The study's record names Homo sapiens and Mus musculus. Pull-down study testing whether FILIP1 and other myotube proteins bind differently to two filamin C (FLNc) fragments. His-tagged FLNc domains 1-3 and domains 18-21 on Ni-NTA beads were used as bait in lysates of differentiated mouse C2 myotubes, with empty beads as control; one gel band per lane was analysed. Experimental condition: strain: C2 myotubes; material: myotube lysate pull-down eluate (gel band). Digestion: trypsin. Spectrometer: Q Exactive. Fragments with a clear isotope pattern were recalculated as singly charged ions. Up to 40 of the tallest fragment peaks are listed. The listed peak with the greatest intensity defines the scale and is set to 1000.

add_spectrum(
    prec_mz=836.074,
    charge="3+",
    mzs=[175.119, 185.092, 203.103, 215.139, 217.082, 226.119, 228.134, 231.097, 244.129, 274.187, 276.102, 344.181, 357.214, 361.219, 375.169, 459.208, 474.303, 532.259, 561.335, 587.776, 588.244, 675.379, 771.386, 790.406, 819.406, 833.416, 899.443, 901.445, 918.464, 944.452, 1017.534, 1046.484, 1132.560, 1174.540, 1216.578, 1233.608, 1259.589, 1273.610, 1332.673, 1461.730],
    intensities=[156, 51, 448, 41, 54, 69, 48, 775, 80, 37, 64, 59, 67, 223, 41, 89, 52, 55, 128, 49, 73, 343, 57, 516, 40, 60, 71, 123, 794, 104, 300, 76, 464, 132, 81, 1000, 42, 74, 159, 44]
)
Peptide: TEIDKPSQM(ox)QVTDVQDNSISVR
How sure: confident
PTMs: oxidation on M9
Bonds covered: 18 of 21
Protein: Fibronectin (Fn1, P11276)
Position in protein: 1630-1651
Measured neutral mass: 2505.200 Da
Peak annotations: 1233.608 [y11], 918.464 [y8], 231.097 [b2], 790.406 [y7], 1132.560 [y10], 203.103 [a2], 675.379 [y6], 1017.534 [y9], 361.219 [y3], 1332.673 [y12], 175.119 [y1], 1174.540 [b10], 561.335 [y5], 901.445 [y8-NH3], 459.208 [b4], 1216.578 [y11-NH3], 244.129 [internal-DK], 1046.484 [b9], 1273.610 [b11], 588.244 [internal-PSQM(ox)Q], 899.443 [b8], 357.214 [internal-IDK], 276.102 [internal-QM(ox)], 344.181 [b3], 771.386 [b7], 217.082 [internal-TD], 474.303 [y4], 185.092 [internal-PS], 587.776 [b10++], 228.134 [internal-QV], 375.169 [internal-M(ox)QV], 274.187 [y2]